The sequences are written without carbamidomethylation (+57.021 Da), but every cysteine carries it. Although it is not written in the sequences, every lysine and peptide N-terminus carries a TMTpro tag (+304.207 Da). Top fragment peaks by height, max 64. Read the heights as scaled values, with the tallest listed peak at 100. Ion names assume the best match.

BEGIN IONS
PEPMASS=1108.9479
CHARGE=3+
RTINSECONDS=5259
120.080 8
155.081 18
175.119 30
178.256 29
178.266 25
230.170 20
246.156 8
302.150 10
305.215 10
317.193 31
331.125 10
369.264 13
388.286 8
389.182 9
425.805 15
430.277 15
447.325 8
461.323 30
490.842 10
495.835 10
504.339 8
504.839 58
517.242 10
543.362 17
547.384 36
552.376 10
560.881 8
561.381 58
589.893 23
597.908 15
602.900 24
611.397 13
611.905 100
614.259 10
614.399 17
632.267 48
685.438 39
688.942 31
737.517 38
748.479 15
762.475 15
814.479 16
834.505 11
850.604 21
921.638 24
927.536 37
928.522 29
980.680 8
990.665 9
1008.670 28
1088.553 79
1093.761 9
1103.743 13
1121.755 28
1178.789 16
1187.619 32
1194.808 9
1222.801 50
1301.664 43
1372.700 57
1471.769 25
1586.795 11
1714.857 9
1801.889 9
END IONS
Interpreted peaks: y1 +R at 175.119, y2 +A at 246.156, y3 +A at 317.193, y4 +I at 430.277, y5 +L at 543.362, y6 +A at 614.399, y7 +A at 685.438, y8 +E at 814.479, y9 +N at 928.522, y10 +C at 1088.553, y11 +V at 1187.619, y12 +N at 1301.664, y13 +A at 1372.700, y14 +V at 1471.769, y15 +D at 1586.795, y17 +GA at 1714.857, y18 +S at 1801.889, b1 +K at 737.517, b1^2+ at 369.264, b2 +L at 850.604, b2^2+ at 425.805, b3 +A at 921.638, b3^2+ at 461.323, b4 +S at 1008.670, b4^2+ at 504.839, b5 +L at 1121.755, b5^2+ at 561.381, b6 +T at 1222.801, b6^2+ at 611.905, b8^2+ +PG at 688.942, b9^2+ +F at 762.475, b11^2+ +SG at 834.505, b13^2+ +AD at 927.536, b4-H2O at 990.665, b4-H2O^2+ at 495.835, b5-H2O at 1103.743, b5-H2O^2+ at 552.376, b6-H2O^2+ at 602.900, a4 at 980.680, a5 at 1093.761, a6 at 1194.808, internal PG at 155.081, internal PGF at 302.150, internal SGAD at 331.125, internal PGFS at 389.182, internal PGFSGA at 517.242, Imm-F at 120.080, intact tag at 305.215
Rank 1: KLASLTPGFSGADVANVCNEAALIAAR
How sure: almost certain
Theoretical neutral mass: 3323.8157 Da
Precursor error: +1.9 ppm
Matched intensity: 80%
Bonds covered: 25 of 26
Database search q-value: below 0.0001
Protein match: Mitochondrial inner membrane m-AAA protease component AFG3L2 (Afg3l2, Q8JZQ2)
Residues: 507-533
Measured neutral mass: 3323.822 Da
Stretches of unproven order: P7-G8

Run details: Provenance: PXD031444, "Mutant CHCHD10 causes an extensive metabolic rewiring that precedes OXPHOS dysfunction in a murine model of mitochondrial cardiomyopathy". The sample analysed here came from Mus musculus. Protease used: trypsin. The instrument in this experiment was Orbitrap Fusion Lumos; ions were fragmented by HCD.